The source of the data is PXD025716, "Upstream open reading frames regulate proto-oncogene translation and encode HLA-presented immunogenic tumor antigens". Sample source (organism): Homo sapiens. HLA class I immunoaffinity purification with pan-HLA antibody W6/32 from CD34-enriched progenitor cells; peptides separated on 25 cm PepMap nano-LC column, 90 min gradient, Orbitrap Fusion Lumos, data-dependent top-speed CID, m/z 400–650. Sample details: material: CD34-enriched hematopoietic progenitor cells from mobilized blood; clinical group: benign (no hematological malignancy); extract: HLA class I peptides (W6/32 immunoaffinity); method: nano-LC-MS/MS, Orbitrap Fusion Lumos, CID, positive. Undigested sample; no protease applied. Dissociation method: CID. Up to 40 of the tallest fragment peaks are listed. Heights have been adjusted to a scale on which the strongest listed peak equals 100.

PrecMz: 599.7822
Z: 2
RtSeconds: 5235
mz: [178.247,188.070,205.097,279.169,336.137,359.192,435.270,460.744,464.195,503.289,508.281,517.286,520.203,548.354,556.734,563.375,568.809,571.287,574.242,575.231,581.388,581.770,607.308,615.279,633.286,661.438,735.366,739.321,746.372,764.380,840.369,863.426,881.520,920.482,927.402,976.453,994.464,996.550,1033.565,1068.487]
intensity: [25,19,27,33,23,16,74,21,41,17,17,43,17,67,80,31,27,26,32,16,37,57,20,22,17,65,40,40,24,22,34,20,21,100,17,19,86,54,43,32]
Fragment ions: y1 = 205.097, y2 = 336.137, y3 = 464.195, y5 = 739.321, y6 = 840.369, y7 = 927.402, b4 = 359.192, b6 = 607.308, b7 = 735.366, b8 = 863.426, b9 = 994.464, y4-H2O = 574.242, y4-NH3 = 575.231, b9-H2O = 976.453
Peptide matches:
1. ASLSTFQQMW (firm)
Mods: none
Bonds covered: 7 of 9
Probable second peptide in the scan: TTDGYLLRLF (2+, m/z 599.83): y2 = 279.169, y3 = 435.270, y4 = 548.354, y5 = 661.438, b7 = 764.380, y7 = 881.520, b8 = 920.482, y8 = 996.550, b9 = 1033.565